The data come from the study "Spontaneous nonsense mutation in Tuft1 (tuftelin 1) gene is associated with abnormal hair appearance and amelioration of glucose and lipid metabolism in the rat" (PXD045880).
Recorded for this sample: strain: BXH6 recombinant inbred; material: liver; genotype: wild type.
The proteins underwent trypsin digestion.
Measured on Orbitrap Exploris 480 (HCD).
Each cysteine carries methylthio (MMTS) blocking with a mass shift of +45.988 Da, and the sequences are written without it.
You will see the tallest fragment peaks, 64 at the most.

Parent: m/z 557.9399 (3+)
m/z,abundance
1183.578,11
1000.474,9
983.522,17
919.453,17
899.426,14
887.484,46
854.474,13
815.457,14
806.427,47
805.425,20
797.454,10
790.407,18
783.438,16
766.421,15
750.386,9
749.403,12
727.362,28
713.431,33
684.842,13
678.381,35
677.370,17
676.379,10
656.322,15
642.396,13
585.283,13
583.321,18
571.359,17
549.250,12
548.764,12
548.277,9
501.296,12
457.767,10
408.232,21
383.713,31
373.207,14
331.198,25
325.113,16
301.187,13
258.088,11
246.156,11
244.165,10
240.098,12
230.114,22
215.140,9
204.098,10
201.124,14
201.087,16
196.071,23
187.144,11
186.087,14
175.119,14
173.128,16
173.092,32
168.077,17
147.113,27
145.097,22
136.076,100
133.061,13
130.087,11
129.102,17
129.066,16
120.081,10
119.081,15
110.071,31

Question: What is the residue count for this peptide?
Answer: Number of residues: 16.

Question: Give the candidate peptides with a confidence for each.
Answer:
1. ATMGQAEEATVGHIEK: 0.99

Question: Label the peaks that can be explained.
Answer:
110.07: imm(H)
129.10: y1-H2O+
130.09: y1-NH3+
145.10: a2+
147.11: y1+
173.09: b2+
383.71: y7-NH3++
583.32: y5+
684.84: y13++
783.44: y7+
854.47: y8+
983.52: y9+

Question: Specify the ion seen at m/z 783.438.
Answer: You are looking at y7+ at m/z 783.438, which corresponds to the last 7 residues (TVGHIEK), charge 1+.

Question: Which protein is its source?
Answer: A-kinase anchor protein 5 (Akap5, P24587), residues 412 to 427.